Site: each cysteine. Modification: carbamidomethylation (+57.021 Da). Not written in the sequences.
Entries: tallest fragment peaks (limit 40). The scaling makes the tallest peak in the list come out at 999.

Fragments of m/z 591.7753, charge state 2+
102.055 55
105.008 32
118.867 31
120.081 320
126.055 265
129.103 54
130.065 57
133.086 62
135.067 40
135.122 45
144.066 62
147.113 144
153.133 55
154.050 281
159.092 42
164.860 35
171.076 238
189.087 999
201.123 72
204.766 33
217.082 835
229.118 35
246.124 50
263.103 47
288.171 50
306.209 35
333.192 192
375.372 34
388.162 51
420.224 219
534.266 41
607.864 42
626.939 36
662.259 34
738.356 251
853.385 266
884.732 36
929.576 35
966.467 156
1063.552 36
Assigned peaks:
a2+: 189.087
b2+: 217.082
F immonium: 120.081
y7+: 853.385
y6+: 738.356
y3+: 420.224
y2+: 333.192
y8+: 966.467
y1+: 147.113
internal LD-CO: 201.123
E immonium: 102.055
y1-H2O+: 129.103
internal NSW: 388.162
internal DF: 263.103
W immonium: 159.092
y4+: 534.266
internal LD: 229.118
Plausible peptides:
#1 SELDFGNSWK - 99%
Molecular formula: C53H75N13O18
Calculated monoisotopic mass: 1181.5353 Da
Matched intensity: 70%
Cleavages seen: 7 of 9
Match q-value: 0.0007
Protein match: Mucin-2 (Muc2, Q80Z19)
Taxon: Mus musculus
Precursor neutral mass: 1181.536 Da
Specificity: one end was not made by the enzyme
Order not fixed by the main ion series: S1-E2, F5-G6

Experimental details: Taxon: Mus musculus. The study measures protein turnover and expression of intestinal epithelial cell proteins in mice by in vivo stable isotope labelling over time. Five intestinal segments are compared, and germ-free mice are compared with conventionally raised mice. Sample conditions: treatment: germ-free. The digestion used trypsin. Fragment ions were generated by HCD.